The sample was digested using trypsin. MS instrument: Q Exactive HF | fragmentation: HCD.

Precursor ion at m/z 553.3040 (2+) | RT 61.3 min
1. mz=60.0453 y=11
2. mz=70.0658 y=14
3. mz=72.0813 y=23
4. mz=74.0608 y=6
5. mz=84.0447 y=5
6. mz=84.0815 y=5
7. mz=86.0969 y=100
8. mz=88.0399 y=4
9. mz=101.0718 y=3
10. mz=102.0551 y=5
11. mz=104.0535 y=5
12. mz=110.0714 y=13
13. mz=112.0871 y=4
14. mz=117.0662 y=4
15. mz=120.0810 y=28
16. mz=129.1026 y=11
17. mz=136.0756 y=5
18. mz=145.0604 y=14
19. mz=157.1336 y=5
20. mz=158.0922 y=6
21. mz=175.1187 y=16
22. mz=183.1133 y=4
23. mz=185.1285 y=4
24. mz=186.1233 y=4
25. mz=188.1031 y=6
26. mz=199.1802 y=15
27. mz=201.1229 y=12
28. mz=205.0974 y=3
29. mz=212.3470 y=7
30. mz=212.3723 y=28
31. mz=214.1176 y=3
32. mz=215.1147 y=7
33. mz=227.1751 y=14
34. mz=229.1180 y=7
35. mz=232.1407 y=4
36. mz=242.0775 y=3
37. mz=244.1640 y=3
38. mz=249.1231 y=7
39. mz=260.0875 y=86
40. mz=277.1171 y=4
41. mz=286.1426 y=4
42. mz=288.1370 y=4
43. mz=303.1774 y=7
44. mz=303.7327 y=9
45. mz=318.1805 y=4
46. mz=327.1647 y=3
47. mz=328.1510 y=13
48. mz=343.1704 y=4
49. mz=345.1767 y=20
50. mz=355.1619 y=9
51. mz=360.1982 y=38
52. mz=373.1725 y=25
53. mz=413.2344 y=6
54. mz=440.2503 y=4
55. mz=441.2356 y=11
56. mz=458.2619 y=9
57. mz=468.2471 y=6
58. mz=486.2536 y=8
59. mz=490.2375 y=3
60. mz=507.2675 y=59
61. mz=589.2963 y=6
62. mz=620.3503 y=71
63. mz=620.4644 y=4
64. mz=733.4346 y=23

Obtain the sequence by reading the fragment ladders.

The precursor ion at m/z 553.3040 carries charge 2+, so its neutral mass is 1104.593 Da.

We read the y series from the C-terminus, starting from water plus a proton (19.018):
y1 175.1187: +156.1009 = R
y2 232.1407: +57.0220 = G
y3 303.1774: +71.0367 = A
y4 360.1982: +57.0208 = G
y5 507.2675: +147.0693 = F
y6 620.3503: +113.0828 = L/I
y7 733.4346: +113.0843 = L/I
Subtract the last y ion from the whole peptide (MH+): 372.17 = possibly W + W

For the b series, read from the N-terminus and start from a proton (1.007):
b2 145.0604: +144.0531 = tentatively G + S, order unknown
b3 260.0875: +115.0271 = D
b4 373.1725: +113.0850 = L/I
b5 486.2536: +113.0811 = L/I

Reading, N- to C-terminus: [gap 144.0531]DLLLFGAGR (unresolved stretches are given as masses). L = Leu or Ile.

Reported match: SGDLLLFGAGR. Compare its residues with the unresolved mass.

144.0531: SG, 144.053 by calculation
Its calculated mass is 1104.593 Da, and the precursor gives 1104.593.

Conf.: high, 99%
Assignments: imm(L/I) 86.0969, b3 260.0875, y6 620.3503, y5 507.2675, y4 360.1982, imm(F) 120.0810, b4 373.1725, y7 733.4346, a4 345.1767, y1 175.1187, internal-LL-CO 199.1802, b2 145.0604, internal-LL 227.1751, internal-DL-CO 201.1229, a1 60.0453, a5 458.2619, b4-H2O 355.1619, b5 486.2536, internal-DL 229.1180, y2-NH3 215.1147, y3 303.1774, b5-H2O 468.2471, y1-NH3 158.0922, y2 232.1407, a2 117.0662, imm(D) 88.0399, imm(R-NH3) 112.0871, y4-NH3 343.1704, internal-LFG 318.1805, y5-NH3 490.2375, b3-H2O 242.0775, internal-FG 205.0974